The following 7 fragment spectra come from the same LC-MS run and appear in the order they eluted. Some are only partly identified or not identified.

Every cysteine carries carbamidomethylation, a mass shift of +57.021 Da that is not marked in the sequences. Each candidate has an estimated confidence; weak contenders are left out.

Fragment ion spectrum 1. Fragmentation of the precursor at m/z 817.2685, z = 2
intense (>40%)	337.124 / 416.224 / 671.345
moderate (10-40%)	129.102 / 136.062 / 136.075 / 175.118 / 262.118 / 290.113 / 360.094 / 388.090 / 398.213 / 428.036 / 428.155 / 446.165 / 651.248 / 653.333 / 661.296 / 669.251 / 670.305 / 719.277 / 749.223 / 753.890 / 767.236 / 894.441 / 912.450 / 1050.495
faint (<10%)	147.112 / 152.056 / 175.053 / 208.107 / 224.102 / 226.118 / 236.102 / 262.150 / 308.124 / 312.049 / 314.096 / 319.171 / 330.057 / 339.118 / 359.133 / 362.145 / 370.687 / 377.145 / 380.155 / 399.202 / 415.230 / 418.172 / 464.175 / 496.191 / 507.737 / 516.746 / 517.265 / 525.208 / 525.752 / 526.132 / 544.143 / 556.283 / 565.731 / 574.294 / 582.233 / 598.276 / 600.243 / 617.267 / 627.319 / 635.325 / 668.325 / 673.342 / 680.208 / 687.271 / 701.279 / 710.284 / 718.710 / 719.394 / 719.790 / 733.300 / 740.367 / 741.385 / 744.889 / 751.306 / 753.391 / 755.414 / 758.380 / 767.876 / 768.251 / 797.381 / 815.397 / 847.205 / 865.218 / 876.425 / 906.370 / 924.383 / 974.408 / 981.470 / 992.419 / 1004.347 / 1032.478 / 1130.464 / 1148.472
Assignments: 175.118 (y1), 262.150 (y2), 319.171 (y3), 416.224 (y4), 574.294 (y6), 671.345 (y7), 992.419 (y10), 388.090 (b3), 398.213 (y4-H2O), 399.202 (y4-NH3), 556.283 (y6-H2O), 653.333 (y7-H2O), 740.367 (y8-H3PO4), 370.687 (y8-H3PO4++), 797.381 (y9-H3PO4), 894.441 (y10-H3PO4), 974.408 (y10-H2O), 1148.472 (y12-H3PO4), 290.113 (b3-H3PO4), 377.145 (b4-H3PO4), 544.143 (b5-H3PO4), 865.218 (b8-H3PO4), 360.094 (a3), 308.124 (GYS internal), 136.075 (immonium Y)
ID: S(ph)GYSS(ph)PGS(ph)PGTPGSR [tentative]; alternatively S(ph)GYS(ph)SPGS(ph)PGTPGSR [speculative]; alternatively SGYS(ph)S(ph)PGS(ph)PGTPGSR [speculative]; alternatively S(ph)GYS(ph)S(ph)PGSPGTPGSR [speculative]

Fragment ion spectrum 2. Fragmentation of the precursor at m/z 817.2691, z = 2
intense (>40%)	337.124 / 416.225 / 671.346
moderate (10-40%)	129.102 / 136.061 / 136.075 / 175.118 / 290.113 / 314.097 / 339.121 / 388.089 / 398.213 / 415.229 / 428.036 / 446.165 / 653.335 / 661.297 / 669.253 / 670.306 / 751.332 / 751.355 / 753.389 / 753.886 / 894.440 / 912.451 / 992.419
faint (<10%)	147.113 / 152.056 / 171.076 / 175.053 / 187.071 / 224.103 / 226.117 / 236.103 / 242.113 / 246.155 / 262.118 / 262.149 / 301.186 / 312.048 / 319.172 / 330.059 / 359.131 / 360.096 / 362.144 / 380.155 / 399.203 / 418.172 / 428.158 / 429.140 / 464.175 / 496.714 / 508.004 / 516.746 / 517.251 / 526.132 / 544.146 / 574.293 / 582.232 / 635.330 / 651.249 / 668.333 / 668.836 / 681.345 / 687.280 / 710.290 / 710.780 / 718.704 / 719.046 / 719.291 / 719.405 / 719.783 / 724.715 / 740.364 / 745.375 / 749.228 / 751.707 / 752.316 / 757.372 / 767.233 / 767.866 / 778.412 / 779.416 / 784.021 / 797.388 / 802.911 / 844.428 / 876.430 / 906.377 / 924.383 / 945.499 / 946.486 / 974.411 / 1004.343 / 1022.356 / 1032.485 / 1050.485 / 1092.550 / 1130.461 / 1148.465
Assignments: 175.118 (y1), 262.149 (y2), 319.172 (y3), 416.225 (y4), 574.293 (y6), 671.346 (y7), 992.419 (y10), 496.714 (y10++), 388.089 (b3), 398.213 (y4-H2O), 653.335 (y7-H2O), 740.364 (y8-H3PO4), 797.388 (y9-H3PO4), 894.440 (y10-H3PO4), 974.411 (y10-H2O), 1148.465 (y12-H3PO4), 290.113 (b3-H3PO4), 544.146 (b5-H3PO4), 360.096 (a3), 224.103 (PGS-H2O internal), 242.113 (PGS internal), 136.075 (immonium Y)
ID: S(ph)GYSS(ph)PGS(ph)PGTPGSR [fair]; alternatively S(ph)GYS(ph)SPGS(ph)PGTPGSR [speculative]; alternatively SGY(ph)SS(ph)PGS(ph)PGTPGSR [speculative]

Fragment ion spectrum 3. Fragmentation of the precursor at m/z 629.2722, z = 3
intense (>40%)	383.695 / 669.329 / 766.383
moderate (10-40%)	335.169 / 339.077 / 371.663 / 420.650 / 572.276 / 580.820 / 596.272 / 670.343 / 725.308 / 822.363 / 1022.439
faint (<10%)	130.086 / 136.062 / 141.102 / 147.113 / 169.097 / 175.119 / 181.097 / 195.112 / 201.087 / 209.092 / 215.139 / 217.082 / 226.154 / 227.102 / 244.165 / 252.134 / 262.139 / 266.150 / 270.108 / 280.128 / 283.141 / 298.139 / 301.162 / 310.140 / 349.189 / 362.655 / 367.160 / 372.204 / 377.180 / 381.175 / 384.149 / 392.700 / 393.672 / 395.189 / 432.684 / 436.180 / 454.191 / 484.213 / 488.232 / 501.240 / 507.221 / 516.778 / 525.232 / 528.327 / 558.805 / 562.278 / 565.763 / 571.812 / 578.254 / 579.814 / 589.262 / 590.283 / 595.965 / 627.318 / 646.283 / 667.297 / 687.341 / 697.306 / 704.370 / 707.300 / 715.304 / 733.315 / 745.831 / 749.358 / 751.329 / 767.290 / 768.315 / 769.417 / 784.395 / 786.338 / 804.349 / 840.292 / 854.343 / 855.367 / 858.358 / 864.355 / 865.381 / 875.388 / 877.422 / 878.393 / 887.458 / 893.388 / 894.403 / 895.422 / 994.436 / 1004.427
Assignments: 175.119 (y1), 864.355 (y8), 432.684 (y8++), 745.831 (y15++), 878.393 (y18++), 227.102 (b2), 298.139 (b3), 395.189 (b4), 301.162 (y3-H3PO4), 372.204 (y4-H3PO4), 501.240 (y5-H3PO4), 572.276 (y6-H3PO4), 669.329 (y7-H3PO4), 335.169 (y7-H3PO4++), 766.383 (y8-H3PO4), 383.695 (y8-H3PO4++), 895.422 (y9-H3PO4), 209.092 (b2-H2O), 280.128 (b3-H2O), 377.180 (b4-H2O), 589.262 (b6-NH3), 646.283 (b7-NH3), 733.315 (b8-NH3), 804.349 (b9-NH3), 875.388 (b10-NH3), 1004.427 (b11-NH3), 596.272 (precursor-H3PO4+++), 141.102 (PA-CO internal), 169.097 (PA internal), 195.112 (PP internal), 201.087 (AE internal), 266.150 (PAP internal)
ID: EPAPPNGSAAEPPAEAGS(ph)R via the M+1 peak [good]
Formula: C75H118N23O32P | Monoisotopic mass: 1883.8051 Da | Residues whose order the peaks leave open: P5-E11, P12-S18

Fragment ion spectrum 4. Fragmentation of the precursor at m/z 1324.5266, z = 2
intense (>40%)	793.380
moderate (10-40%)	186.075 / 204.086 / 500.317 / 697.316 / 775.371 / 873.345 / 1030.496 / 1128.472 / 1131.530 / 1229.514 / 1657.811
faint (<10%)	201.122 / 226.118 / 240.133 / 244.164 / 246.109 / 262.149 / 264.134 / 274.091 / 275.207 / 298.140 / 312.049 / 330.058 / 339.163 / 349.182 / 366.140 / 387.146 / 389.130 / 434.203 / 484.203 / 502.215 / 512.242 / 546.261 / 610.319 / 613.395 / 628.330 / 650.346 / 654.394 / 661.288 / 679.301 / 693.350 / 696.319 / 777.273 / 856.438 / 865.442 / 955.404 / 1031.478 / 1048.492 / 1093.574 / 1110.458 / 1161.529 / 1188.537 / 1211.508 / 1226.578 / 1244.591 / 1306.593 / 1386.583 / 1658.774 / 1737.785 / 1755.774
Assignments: 262.149 (y2), 349.182 (y3), 512.242 (y4), 696.319 (y6), 793.380 (y7), 1128.472 (y10), 1229.514 (y11), 1658.774 (y16), 1755.774 (y17), 246.109 (b3), 679.301 (y6-NH3), 775.371 (y7-H2O), 1030.496 (y10-H3PO4), 1110.458 (y10-H2O), 1131.530 (y11-H3PO4), 1211.508 (y11-H2O), 1657.811 (y17-H3PO4), 1737.785 (y17-H2O)
ID: SGTS(ph)T(ph)PTTPGSTAITPGT(ph)PPSYSSR [speculative]; alternatively SGTST(ph)PTT(ph)PGSTAITPGT(ph)PPSYSSR [speculative]; alternatively SGTS(ph)TPTT(ph)PGSTAITPGT(ph)PPSYSSR [speculative]; alternatively SGTS(ph)T(ph)PTTPGSTAITPGTPPS(ph)YSSR [speculative]

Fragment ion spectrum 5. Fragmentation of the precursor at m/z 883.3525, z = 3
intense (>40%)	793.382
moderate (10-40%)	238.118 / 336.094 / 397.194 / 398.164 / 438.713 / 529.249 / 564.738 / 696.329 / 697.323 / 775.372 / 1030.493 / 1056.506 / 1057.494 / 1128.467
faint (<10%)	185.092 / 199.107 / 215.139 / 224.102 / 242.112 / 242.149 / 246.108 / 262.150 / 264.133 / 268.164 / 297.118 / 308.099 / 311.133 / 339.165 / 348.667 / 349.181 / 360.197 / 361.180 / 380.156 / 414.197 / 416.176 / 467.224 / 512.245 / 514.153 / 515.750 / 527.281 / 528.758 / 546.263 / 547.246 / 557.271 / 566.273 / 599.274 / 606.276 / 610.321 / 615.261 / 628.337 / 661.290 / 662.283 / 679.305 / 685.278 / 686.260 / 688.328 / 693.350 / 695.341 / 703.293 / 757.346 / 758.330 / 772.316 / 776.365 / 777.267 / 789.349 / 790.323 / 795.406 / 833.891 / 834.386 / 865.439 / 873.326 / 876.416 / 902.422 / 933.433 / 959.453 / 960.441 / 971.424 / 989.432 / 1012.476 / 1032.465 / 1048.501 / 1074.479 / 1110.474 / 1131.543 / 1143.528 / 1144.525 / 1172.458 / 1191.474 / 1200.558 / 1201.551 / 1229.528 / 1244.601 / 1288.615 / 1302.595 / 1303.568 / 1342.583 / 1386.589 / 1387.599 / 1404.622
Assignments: 262.150 (y2), 349.181 (y3), 512.245 (y4), 599.274 (y5), 696.329 (y6), 348.667 (y6++), 793.382 (y7), 397.194 (y7++), 1128.467 (y10), 564.738 (y10++), 615.261 (y11++), 246.108 (b3), 514.153 (b5), 679.305 (y6-NH3), 775.372 (y7-H2O), 876.416 (y8-H3PO4), 438.713 (y8-H3PO4++), 933.433 (y9-H3PO4), 467.224 (y9-H3PO4++), 1030.493 (y10-H3PO4), 515.750 (y10-H3PO4++), 1131.543 (y11-H3PO4), 566.273 (y11-H3PO4++), 416.176 (b5-H3PO4), 185.092 (PS internal), 199.107 (TP internal), 215.139 (IT internal), 224.102 (PGS-H2O internal), 242.112 (PGS internal), 336.094 (T(ph)PG internal), 414.197 (PGSTA internal), 527.281 (PGSTAI internal)
ID: SGTS(ph)TPTT(ph)PGSTAITPGT(ph)PPSYSSR [tentative]; alternatively SGTST(ph)PT(ph)TPGSTAITPGT(ph)PPSYSSR [speculative]; alternatively SGTS(ph)TPT(ph)TPGSTAITPGT(ph)PPSYSSR [speculative]; alternatively SGTS(ph)TPTTPGS(ph)TAITPGT(ph)PPSYSSR [speculative]

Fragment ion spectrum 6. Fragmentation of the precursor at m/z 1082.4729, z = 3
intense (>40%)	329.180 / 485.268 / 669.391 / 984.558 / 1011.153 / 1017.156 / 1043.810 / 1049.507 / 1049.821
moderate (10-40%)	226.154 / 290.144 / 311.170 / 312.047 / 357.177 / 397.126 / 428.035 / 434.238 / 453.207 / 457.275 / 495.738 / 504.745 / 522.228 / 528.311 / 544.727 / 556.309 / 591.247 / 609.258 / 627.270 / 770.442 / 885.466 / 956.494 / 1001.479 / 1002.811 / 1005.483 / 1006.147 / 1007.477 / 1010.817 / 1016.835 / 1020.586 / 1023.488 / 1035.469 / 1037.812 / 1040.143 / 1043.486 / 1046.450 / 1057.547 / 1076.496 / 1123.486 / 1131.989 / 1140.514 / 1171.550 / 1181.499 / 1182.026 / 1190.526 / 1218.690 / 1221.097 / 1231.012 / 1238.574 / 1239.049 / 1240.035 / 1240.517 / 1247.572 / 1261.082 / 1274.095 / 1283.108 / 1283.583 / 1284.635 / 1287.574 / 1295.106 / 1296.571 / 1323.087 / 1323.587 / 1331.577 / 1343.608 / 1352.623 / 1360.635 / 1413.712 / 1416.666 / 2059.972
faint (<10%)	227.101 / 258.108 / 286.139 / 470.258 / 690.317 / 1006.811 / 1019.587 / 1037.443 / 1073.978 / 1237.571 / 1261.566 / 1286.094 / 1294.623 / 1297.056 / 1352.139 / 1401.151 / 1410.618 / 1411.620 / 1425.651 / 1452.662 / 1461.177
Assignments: 290.144 (y2), 453.207 (y3), 627.270 (y5), 329.180 (b3), 485.268 (b5), 556.309 (b6), 669.391 (b7), 770.442 (b8), 885.466 (b9), 956.494 (b10), 522.228 (y4-H2O), 609.258 (y5-H2O), 504.745 (y9-H3PO4++), 544.727 (y9-H2O++), 690.317 (y13-H3PO4++), 1131.989 (y22-H3PO4++), 1296.571 (y25-H3PO4++), 311.170 (b3-H2O), 1247.572 (b13-H2O), 1261.082 (b26-H3PO4++), 457.275 (a5), 528.311 (a6), 1049.821 (precursor-H3PO4+++), 258.108 (AEG internal), 286.139 (EGV internal), 357.177 (AEGV internal)
ID: KAEGVALTN(deam)AT(ph)GAVESTSQAGDRGS(ph)VSSYDR [fair]; alternatively KAEGVALTNATGAVESTS(ph)QAGDRGSVSS(ph)YDR via the M+1 peak [speculative]

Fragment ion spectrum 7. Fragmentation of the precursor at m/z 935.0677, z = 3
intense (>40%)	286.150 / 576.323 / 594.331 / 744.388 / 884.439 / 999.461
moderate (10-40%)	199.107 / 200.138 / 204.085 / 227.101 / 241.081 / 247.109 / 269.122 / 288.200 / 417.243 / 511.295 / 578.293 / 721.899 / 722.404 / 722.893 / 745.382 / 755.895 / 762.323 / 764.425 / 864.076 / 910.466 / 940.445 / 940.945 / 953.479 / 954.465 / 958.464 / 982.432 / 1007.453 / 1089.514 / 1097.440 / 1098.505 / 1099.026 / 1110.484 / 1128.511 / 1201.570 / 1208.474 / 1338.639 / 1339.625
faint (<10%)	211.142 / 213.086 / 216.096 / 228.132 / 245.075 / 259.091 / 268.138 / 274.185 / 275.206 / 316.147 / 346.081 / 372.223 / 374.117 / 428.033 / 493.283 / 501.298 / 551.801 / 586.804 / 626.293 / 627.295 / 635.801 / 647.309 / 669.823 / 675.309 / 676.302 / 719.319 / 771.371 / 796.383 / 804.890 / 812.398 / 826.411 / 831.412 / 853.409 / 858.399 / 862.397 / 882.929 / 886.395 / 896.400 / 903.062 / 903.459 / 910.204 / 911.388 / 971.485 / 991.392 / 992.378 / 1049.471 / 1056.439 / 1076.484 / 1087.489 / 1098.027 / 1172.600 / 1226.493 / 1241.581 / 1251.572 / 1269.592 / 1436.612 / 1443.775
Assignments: 288.200 (y2), 417.243 (y3), 744.388 (y6), 911.388 (y7), 982.432 (y8), 1097.440 (y9), 1226.493 (y10), 1436.612 (y12), 1056.439 (y18++), 286.150 (b2), 511.295 (b4), 1087.489 (b9), 884.439 (y8-H3PO4), 999.461 (y9-H3PO4), 1128.511 (y10-H3PO4), 1208.474 (y10-H2O), 1241.581 (y11-H3PO4), 1338.639 (y12-H3PO4), 669.823 (y12-H3PO4++), 1007.453 (y18-H3PO4++), 268.138 (b2-H2O), 269.122 (b2-NH3), 493.283 (b4-H2O), 594.331 (b5-H3PO4), 551.801 (b10-H3PO4++), 1269.592 (b11-H3PO4), 804.890 (b14-H3PO4++), 862.397 (b15-H3PO4++), 199.107 (PT internal), 200.138 (NL-CO internal), 211.142 (PI internal), 228.132 (NL internal), 241.081 (EE-H2O internal), 245.075 (ED internal), 259.091 (EE internal)
ID: ERPKT(ph)PPSNLS(ph)PIEDAS(ph)PTEELR [good]
Formula: C109H182N31O49P3 | Monoisotopic mass: 2802.1916 Da | Residues whose order the peaks leave open: E1-R2, P3-K4, P6-N9, L10-S11, P12-I13, P18-E20, L22-R23

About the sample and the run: The study's record names Macaca mulatta and Rattus norvegicus. Experimental condition: material: dorsolateral prefrontal cortex; time: 25.3 years of age; age group: aged; extract: heat-stable fraction, TiO2 phosphopeptide enrichment. Proteins were cut into peptides with trypsin. Data acquired on Q Exactive.